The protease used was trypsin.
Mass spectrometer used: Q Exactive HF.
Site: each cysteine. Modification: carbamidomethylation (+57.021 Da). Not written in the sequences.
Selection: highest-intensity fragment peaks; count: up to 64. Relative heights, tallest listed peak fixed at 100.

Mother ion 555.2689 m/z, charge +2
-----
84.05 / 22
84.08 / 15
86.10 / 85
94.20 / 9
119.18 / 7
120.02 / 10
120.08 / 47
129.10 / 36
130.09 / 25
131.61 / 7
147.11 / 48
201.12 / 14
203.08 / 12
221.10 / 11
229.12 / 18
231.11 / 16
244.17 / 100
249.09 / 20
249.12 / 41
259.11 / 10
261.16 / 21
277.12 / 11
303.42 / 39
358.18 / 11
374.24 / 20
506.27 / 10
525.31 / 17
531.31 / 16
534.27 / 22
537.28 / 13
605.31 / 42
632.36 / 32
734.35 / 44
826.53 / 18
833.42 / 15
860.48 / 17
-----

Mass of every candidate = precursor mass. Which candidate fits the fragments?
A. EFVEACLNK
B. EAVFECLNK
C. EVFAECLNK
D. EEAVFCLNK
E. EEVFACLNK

The peptide is EFVEACLNK (A). Match counts for b and y ions: 8 for A, 4 for B, 6 for C, 4 for D and 5 for E.

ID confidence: 0.99
Peak assignments: 86.10 is immonium L/I; 147.11 is y_1; 120.08 is immonium F; 734.35 is y_6; 605.31 is y_5; 249.12 is a_2; 129.10 is y_1-H2O; 130.09 is y_1-NH3; 84.05 is immonium E-H2O; 534.27 is y_4; 261.16 is y_2; 374.24 is y_3; 229.12 is int VE; 833.42 is y_7; 84.08 is immonium K-NH3; 201.12 is int VE-CO; 358.18 is b_3-H2O; 277.12 is b_2; 259.11 is b_2-H2O